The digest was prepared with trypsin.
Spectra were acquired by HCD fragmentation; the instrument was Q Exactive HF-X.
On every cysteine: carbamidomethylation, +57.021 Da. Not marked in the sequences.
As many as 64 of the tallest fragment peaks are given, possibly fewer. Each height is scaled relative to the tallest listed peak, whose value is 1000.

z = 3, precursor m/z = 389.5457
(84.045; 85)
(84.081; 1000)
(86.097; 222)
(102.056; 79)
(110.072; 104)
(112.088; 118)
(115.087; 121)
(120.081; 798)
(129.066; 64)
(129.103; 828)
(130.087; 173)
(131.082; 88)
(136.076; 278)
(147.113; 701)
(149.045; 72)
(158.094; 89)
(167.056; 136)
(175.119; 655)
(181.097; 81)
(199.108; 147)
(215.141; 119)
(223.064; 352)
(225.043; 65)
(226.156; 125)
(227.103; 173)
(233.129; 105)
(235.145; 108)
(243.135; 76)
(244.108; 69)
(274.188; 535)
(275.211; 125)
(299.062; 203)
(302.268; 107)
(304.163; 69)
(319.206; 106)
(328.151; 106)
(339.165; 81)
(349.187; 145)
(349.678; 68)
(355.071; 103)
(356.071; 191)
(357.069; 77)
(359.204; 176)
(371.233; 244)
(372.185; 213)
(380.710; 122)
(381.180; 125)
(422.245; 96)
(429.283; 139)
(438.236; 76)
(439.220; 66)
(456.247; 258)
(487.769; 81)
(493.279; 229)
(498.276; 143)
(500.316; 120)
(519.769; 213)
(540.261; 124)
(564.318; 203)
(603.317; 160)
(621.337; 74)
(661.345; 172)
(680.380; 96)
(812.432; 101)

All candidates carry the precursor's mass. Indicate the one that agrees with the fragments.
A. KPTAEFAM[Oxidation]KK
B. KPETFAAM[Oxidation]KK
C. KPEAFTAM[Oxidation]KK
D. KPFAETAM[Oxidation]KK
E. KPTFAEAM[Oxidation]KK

B

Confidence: 0.99
What each peak is: 84.045 E-H2O immonium, 84.081 K-NH3 immonium, 102.056 E immonium, 120.081 F immonium, 129.103 y(1)-H2O, 130.087 y(1)-NH3, 147.113 y(1), 226.156 b(2), 275.211 y(2), 328.151 int. PET, 422.245 y(3), 429.283 y(4)-CH4SO, 438.236 b(4)-H2O, 439.220 b(4)-NH3, 456.247 b(4), 487.769 y(9)-CH4SO 2+, 493.279 y(4), 519.769 y(9) 2+, 564.318 y(5), 603.317 b(5), 812.432 y(7)